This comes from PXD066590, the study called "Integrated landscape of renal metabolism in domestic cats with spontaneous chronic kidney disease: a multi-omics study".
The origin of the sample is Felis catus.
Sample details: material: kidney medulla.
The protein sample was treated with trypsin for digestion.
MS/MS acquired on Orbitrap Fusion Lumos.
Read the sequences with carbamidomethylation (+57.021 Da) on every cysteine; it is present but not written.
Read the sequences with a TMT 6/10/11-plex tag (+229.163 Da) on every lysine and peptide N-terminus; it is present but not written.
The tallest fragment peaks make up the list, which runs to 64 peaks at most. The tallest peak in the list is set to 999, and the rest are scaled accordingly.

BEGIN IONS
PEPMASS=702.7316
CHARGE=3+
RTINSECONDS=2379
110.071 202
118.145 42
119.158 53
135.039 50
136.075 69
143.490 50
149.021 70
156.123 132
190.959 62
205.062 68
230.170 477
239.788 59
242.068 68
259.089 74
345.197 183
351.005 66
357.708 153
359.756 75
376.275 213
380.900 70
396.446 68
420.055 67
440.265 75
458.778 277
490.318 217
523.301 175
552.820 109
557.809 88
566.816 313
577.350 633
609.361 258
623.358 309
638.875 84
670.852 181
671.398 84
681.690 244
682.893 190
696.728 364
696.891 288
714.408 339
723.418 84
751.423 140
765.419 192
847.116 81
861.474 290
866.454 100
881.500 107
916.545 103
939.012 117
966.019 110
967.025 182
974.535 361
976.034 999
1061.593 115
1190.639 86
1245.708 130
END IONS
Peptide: DVKDESLFHSNK (prob. 99%)
PTMs: only the fixed ones | Formula: C85[13C]12H155N20[15N]3O28 | Monoisotopic mass: 2105.1726 Da | Mass error: +0.2 ppm | Explained intensity: 54% | Backbone bonds with an ion: 9 of 11 | From protein: Epithelial cell adhesion molecule (EPCAM, A0ABI7X5K1)
Fragment ions: 376.275: y1 | 490.318: y2 | 577.350: y3 | 714.408: y4 | 357.708: y4^2 | 861.474: y5 | 1061.593: y7 | 1190.639: y8 | 881.500: y11^2 | 345.197: b1 | 916.545: b4 | 458.778: b4^2 | 523.301: b5^2 | 566.816: b6^2 | 1245.708: b7 | 623.358: b7^2 | 696.891: b8^2 | 765.419: b9^2 | 557.809: b6-H2O^2 | 696.728: parent-H2O^3 | 110.071: H immonium | 230.170: whole tag